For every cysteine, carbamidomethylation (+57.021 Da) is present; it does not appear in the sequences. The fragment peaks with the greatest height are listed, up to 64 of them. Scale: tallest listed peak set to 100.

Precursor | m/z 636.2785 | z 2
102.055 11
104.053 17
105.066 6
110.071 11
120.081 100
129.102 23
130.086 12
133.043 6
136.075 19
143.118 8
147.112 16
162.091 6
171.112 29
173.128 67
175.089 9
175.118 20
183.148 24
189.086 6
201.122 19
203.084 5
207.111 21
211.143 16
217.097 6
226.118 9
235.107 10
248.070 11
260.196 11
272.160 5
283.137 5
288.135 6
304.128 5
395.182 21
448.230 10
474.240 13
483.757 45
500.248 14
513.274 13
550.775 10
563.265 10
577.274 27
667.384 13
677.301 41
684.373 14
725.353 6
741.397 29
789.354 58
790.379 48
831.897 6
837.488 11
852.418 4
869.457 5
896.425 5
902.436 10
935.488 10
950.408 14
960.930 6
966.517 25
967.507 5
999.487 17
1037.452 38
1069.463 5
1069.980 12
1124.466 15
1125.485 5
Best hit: FSSCLNDCLR (99%)
Molecular formula: C51H82N16O18S2
Calculated monoisotopic mass: 1270.5434 Da
Matched intensity: 32%
Backbone bonds with an ion: 8 of 9
Protein match: Interleukin-17 receptor A (IL17RA, Q96F46)
Residues: 287-296
Observed mass: 1270.542 Da
Stretches of unproven order: C8-L9
Labelled peaks: 120.081 [F immonium] | 133.043 [C(cam) immonium] | 175.118 [y1] | 207.111 [a2] | 217.097 [b2-H2O] | 235.107 [b2] | 304.128 [b3-H2O] | 448.230 [y3] | 563.265 [y4] | 677.301 [y5] | 790.379 [y6] | 950.408 [y7] | 1037.452 [y8] | 1124.466 [y9]

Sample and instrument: The material is from Homo sapiens. Experimental condition: fraction: 05. Fragmentation method: HCD.